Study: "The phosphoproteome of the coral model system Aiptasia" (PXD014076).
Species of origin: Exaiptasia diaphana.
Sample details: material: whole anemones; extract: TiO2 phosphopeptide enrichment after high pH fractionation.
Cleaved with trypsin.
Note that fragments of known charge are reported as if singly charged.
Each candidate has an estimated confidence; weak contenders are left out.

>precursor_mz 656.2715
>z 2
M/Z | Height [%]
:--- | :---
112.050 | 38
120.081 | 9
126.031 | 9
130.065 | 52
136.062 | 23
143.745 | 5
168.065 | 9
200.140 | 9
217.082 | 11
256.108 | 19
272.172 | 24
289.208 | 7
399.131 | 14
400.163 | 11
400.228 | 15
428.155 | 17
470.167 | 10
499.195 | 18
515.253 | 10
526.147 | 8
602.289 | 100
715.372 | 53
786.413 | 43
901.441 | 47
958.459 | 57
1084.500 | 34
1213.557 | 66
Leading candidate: S[Phospho]WGDAISDQPR (0.99)
Calculated monoisotopic mass: 1310.5292 Da; Explained intensity: 56%; Cleavages seen: 8 of 10; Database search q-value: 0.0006
Peak labels:
- 602.29: y5
- 958.46: y9
- 715.37: y6
- 901.44: y8
- 786.41: y7
- 272.17: y2
- 256.11: b2-H3PO4
- 499.20: b5-H3PO4
- 428.16: b4-H3PO4
- 400.23: y3
- 515.25: y4